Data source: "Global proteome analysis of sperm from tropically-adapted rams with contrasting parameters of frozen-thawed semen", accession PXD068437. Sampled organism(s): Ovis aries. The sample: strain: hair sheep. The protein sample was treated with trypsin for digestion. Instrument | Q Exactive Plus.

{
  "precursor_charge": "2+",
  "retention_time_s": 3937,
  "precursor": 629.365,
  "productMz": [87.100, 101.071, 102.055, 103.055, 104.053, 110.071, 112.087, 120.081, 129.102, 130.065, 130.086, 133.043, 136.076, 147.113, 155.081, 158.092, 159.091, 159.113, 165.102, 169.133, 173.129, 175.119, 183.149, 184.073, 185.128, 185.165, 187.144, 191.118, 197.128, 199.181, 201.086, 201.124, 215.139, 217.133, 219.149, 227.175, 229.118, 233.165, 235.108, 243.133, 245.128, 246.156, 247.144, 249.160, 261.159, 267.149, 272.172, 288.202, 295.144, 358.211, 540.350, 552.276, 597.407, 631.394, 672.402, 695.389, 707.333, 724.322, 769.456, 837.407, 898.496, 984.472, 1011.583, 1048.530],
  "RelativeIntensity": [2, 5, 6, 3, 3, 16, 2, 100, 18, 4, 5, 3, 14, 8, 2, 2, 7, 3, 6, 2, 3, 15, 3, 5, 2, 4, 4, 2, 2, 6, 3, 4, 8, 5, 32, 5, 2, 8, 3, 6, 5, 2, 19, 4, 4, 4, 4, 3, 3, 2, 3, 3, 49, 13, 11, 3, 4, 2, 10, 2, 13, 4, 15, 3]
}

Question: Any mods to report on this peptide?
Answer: No modifications to list.

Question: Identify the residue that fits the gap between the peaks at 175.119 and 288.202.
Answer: Gap of 113.083 observed, consistent with residue mass 113.084 for leucine or isoleucine (L/I).

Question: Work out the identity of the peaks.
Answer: y1 +R 175.119 | y2 +L 288.202 | y5 +PLV 597.407 | y7 +GD 769.456 | y8 +E 898.496 | y9 +L 1011.583 | b2 +VF 247.144 | y1-17 158.092 | a2 219.149 | LE-28 internal 215.139 | FL-28 internal 233.165 | LE internal 243.133 | FL internal 261.159 | immonium E 102.055 | immonium R-17 112.087 | immonium F 120.081

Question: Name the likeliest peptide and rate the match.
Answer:
#1 VFLEGDPLVLR	99%